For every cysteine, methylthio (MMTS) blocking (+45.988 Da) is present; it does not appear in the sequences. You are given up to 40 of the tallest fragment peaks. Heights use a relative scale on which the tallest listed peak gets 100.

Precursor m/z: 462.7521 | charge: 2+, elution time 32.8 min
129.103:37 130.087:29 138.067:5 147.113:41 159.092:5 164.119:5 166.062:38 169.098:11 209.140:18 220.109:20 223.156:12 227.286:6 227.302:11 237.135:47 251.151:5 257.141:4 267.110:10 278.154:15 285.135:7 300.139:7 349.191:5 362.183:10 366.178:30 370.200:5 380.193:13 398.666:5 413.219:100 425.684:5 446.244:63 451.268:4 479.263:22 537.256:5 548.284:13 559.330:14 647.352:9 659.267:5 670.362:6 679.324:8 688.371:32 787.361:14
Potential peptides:
1) VHEIPAMK (prob. 0.99)
Molecular formula: C41H69N11O11S | Precursor error: -0.2 ppm | Explained intensity: 74% | Bond coverage: 7 of 7 | Measured neutral mass: 923.490 Da
Fragment annotation: y1 (147.113), y2 (278.154), y3 (349.191), y4 (446.244), y5 (559.330), y6 (688.371), y7 2+ (413.219), b2 (237.135), b3 (366.178), b4 (479.263), b6 (647.352), y1-H2O (129.103), y1-NH3 (130.087), y6-H2O (670.362), a2 (209.140), a4 (451.268), int PA (169.098), int HE (267.110), int PAM (300.139), int HEI-H2O (362.183), int HEI (380.193)

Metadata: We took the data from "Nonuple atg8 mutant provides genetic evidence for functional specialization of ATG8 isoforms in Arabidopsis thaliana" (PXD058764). Taxonomy: Arabidopsis thaliana. Sample details: strain: Col-0; material: seedlings, 7-day-old; extract: streptavidin pull-down of biotinylated proteins, on-bead trypsin digest. The peptides result from digestion with trypsin. Fragment spectra were generated by HCD and measured on Orbitrap Exploris 480.